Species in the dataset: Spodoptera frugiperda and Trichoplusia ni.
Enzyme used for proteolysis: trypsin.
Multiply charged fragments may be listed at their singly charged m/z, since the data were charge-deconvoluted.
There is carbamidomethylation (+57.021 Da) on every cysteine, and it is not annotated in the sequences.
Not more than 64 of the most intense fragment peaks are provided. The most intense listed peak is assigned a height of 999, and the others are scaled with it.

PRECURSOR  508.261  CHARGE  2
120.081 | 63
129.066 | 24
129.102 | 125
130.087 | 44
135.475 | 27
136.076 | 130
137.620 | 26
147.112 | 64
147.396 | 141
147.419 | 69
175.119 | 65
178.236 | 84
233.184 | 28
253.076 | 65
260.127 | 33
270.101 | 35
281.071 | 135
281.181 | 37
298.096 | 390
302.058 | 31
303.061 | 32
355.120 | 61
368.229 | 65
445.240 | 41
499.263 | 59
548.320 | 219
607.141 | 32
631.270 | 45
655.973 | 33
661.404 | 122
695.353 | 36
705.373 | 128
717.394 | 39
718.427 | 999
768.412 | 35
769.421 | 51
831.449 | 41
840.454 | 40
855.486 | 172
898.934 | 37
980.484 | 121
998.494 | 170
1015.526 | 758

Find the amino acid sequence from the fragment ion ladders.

The precursor ion (m/z 508.261, charge 2+) has a neutral mass of 1014.507 Da.

y ladder (C-terminus first), start = water + proton (19.018):
y1 175.119: +156.101 = R
y 548.320: +373.201 = a gap (residues unknown)
y 661.404: +113.084 = L/I
y 718.427: +57.023 = G
y 855.486: +137.059 = H
Final y -> MH+: 160.03 = C(+57.02)

b series, read from the N-terminus, beginning at a proton (1.007):
b2 298.096: +297.089 = a mass that would fit C(+57.02) + H
b3 355.120: +57.024 = G
b5 631.270: +276.150 = a mass that would fit L/I + Y
End of the b ladder to MH+ - H2O: 366.23 = a gap (residues unknown)

From b 631.270, y 548.320 and the neutral mass: 163.07 = Y
From b 631.270, y 175.119 and the neutral mass: 210.13 = a mass that would fit L/I + P

What the steps support is CHGLY[210.13]R; they leave the rest open. I and L are not distinguished.

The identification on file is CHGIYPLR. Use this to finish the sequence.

210.13: PL, 210.137 by calculation
Calculated mass 1014.507 Da; observed 1014.507 Da.

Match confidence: very strong, 99%
Ions assigned: [(136.08, "imm Y"), (175.12, "y1"), (270.10, "a2"), (298.10, "b2"), (355.12, "b3"), (368.23, "y3-NH3"), (499.26, "precursor-H2O++"), (548.32, "y4"), (631.27, "b5"), (661.40, "y5"), (718.43, "y6"), (855.49, "y7")]